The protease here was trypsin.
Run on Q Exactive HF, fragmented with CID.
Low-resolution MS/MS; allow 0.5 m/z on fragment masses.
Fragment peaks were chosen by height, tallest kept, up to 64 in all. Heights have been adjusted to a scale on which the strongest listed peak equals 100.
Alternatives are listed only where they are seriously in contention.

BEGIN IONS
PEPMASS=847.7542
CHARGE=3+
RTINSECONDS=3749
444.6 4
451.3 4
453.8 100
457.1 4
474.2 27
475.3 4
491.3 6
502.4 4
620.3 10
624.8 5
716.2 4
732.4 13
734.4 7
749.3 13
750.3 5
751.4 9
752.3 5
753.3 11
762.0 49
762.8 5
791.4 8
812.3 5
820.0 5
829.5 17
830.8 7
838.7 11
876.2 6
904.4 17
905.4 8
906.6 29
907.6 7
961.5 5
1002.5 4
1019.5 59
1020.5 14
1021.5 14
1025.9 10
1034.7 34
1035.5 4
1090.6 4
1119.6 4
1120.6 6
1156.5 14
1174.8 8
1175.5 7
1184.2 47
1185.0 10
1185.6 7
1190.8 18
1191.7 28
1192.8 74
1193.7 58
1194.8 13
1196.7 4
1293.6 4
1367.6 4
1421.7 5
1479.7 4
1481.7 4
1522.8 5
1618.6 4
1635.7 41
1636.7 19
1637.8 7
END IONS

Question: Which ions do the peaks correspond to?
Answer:
  453.8 y5(2+)
  457.1 y4-NH3
  474.2 y4
  475.3 y4 iso1
  491.3 b2
  620.3 b3
  624.8 y8(2+)
  734.4 b4
  753.3 y10-NH3(2+) or y10-H2O(2+)
  762.0 y10(2+)
  791.4 b5
  904.4 b6 or y13(2+)
  906.6 y5
  907.6 y5 iso1
  961.5 y14(2+)
  1002.5 b7-NH3
  1019.5 b7
  1020.5 b7 iso1
  1021.5 y6
  1034.7 b13(2+)
  1090.6 y16(2+)
  1120.6 y7
  1184.2 b16(2+)
  1293.6 b9
  1421.7 b10
  1522.8 y10
  1618.6 b12-NH3
  1635.7 b12
  1636.7 b12 iso1

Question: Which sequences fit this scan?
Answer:
1) (tmtpro)-GEENGIDC(cam)NQVDK(tmtpro)PSDR [confident, 99%]

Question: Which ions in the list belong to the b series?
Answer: b2, b3, b4, b5, b7, b9, b10, b12, b13 and b16.

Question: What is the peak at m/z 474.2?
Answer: That peak, m/z 474.2, is y4: the last 4 residues (PSDR), charge 1+.